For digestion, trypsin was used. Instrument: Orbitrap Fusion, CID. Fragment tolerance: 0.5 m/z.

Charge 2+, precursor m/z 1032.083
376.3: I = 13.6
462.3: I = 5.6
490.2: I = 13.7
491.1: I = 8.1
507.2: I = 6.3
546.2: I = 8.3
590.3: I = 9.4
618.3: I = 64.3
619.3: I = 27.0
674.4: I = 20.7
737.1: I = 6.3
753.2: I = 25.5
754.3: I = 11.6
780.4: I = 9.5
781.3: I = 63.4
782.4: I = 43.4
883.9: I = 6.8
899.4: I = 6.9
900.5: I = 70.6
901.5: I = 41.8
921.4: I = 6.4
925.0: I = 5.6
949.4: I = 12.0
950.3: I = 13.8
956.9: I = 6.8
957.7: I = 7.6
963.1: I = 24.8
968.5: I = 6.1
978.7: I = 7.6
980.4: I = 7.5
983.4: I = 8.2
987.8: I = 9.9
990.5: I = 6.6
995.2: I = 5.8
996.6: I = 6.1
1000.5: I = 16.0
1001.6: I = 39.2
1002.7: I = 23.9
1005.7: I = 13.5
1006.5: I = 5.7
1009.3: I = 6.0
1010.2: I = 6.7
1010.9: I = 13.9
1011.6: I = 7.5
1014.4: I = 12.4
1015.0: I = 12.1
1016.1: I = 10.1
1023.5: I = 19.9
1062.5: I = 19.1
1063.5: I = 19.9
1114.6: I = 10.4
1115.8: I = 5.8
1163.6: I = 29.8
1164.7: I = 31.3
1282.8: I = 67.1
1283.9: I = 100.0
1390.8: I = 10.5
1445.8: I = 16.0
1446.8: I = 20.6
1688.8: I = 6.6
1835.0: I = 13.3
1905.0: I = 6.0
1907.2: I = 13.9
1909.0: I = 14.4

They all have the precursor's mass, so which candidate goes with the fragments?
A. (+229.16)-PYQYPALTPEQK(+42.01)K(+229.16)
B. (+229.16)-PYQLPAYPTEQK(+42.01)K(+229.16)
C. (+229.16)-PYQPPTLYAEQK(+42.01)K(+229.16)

Answer: A ((+229.16)-PYQYPALTPEQK(+42.01)K(+229.16)).

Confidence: very strong, 99%
Peak assignments:
mz,ion
376.3,y1+
462.3,a2+
490.2,b2+
546.2,y2+
590.3,a3+
618.3,b3+
619.3,b3+ 13C
674.4,y3+
781.3,b4+
900.5,y5+
901.5,y5+ 13C
921.4,a6+
949.4,b6+
983.4,y6-H2O+
1001.6,y6+
1002.7,y6+ 13C
1062.5,b7+
1114.6,y7+
1163.6,b8+
1282.8,y9+
1445.8,y10+